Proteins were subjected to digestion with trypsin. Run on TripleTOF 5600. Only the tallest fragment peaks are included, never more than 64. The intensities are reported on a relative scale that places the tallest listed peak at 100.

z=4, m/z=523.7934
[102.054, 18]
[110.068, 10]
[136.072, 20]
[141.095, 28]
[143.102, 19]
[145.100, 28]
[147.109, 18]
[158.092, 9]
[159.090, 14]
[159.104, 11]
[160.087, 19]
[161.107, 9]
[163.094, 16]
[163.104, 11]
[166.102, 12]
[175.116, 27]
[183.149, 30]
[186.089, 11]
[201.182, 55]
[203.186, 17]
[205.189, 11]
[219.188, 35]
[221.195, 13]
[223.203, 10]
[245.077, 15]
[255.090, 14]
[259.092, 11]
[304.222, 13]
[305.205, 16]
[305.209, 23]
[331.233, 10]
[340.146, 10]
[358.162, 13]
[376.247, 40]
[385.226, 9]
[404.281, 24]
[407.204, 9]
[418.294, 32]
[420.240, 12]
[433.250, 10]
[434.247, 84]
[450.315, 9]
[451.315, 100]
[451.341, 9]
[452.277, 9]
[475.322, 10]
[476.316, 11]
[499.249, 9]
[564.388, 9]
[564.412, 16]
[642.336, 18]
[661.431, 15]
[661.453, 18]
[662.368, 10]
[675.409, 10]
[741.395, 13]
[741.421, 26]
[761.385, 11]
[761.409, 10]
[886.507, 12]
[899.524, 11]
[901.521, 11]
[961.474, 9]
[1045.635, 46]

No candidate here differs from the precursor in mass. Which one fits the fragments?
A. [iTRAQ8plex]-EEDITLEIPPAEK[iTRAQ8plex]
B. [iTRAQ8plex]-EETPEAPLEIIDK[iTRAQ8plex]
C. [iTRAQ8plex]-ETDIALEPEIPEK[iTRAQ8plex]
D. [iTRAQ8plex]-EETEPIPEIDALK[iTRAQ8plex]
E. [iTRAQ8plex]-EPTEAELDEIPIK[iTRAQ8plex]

The answer is [iTRAQ8plex]-EPTEAELDEIPIK[iTRAQ8plex], option E.

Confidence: almost certain, 99%
Annotation:
* 451.315 = y1
* 434.247 = b1
* 305.209 = whole tag
* 102.054 = Imm-E
* 661.453 = y3
* 564.412 = y2
* 358.162 = int. ELD
* 340.146 = int. ELD-H2O
* 331.233 = y3++
* 761.409 = b4
* 961.474 = b6